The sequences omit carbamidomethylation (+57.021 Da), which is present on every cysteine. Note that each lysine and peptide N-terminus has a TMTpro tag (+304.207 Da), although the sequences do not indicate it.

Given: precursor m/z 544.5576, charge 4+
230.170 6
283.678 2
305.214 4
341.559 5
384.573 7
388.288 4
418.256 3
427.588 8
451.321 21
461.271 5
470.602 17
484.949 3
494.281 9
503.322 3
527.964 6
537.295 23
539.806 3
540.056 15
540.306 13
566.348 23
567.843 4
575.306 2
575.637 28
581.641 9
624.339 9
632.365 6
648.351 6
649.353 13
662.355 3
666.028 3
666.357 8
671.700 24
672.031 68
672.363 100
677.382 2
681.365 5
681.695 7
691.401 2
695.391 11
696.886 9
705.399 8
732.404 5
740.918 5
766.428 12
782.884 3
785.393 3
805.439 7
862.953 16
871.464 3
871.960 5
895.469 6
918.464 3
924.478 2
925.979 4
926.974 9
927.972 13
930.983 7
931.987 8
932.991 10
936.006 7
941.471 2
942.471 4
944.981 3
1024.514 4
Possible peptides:
1. RKEEEEAEDK (confidence 0.99)
Modified residues: only the fixed ones; Calculated monoisotopic mass: 2174.2001 Da; Error: +0.6 ppm; Explained intensity: 42%; Bond coverage: 7 of 9; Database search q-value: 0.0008; From protein: Calreticulin (Calr, P14211); Taxon: Mus musculus
Peak annotations: 283.678 (y2++), 305.214 (tag ion), 341.559 (b3+++), 384.573 (b4+++), 427.588 (b5+++), 451.321 (y1), 470.602 (b6+++), 494.281 (b7+++), 503.322 (b3-NH3++), 537.295 (b8+++), 540.056 (prec-H2O++++), 540.306 (prec-NH3++++), 566.348 (y2), 567.843 (b4-NH3++), 575.637 (b9+++), 632.365 (b5-NH3++), 677.382 (y3-H2O), 695.391 (y3), 696.886 (b6-NH3++), 705.399 (b6++), 732.404 (b7-NH3++), 740.918 (b7++), 766.428 (y4), 805.439 (b8++), 862.953 (b9++), 895.469 (y5), 1024.514 (y6)

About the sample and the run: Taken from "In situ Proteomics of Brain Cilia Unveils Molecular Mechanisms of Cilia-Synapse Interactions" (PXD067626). Sample: Mus musculus. The sample: extract: streptavidin-enriched biotinylated proteins; fraction: fraction 3. Proteolysis: trypsin. MS/MS fragmentation: HCD.